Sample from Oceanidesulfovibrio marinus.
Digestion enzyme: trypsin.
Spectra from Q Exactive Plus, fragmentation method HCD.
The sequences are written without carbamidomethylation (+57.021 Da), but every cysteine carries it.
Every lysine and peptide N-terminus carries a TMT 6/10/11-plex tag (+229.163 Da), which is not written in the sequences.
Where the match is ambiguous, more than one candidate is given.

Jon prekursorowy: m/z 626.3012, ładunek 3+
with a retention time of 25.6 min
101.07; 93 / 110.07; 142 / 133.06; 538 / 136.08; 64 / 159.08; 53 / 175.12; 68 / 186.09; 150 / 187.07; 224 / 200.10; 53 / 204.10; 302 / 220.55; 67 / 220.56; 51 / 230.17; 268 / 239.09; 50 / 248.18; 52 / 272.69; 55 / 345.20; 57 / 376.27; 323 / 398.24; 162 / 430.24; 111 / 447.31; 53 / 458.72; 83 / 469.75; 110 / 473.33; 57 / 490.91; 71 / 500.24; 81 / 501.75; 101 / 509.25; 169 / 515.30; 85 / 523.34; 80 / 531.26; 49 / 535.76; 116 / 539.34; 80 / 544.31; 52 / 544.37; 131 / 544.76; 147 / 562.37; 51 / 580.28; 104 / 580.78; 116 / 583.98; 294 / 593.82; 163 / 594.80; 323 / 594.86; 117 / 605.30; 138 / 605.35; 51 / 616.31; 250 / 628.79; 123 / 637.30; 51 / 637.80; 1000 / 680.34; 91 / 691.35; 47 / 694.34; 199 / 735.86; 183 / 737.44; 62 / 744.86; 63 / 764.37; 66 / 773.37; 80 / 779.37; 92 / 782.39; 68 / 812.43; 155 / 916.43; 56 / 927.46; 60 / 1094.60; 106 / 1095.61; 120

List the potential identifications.
DGVDYHTAADLTGQAN, confident

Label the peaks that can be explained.
immonium Q at 101.07; immonium H at 110.07; y1 at 133.06; immonium Y at 136.08; internal-TG at 159.08; y2-H2O at 186.09; y2-NH3 at 187.07; internal-QA at 200.10; y2 at 204.10; whole tag at 230.17; b1 at 345.20; b6(2+) at 458.72; b7-H2O(2+) at 500.24; b7(2+) at 509.25; b8-H2O(2+) at 535.76; b8(2+) at 544.76; b9(2+) at 580.28; b9(2+) 13C at 580.78; b4 at 616.31; b10-H2O(2+) at 628.79; b10(2+) at 637.80; b11(2+) at 694.34; b12-H2O(2+) at 735.86; b12(2+) at 744.86; b13-H2O(2+) at 764.37; b13(2+) at 773.37; b5 at 779.37; b6 at 916.43

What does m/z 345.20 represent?
The peak at m/z 345.20 comes from b1, that is, the first residue (D), charge 1+.

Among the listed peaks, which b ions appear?
b1, b4, b5, b6, b7, b8, b9, b10, b11, b12 and b13.

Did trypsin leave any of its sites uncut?
None.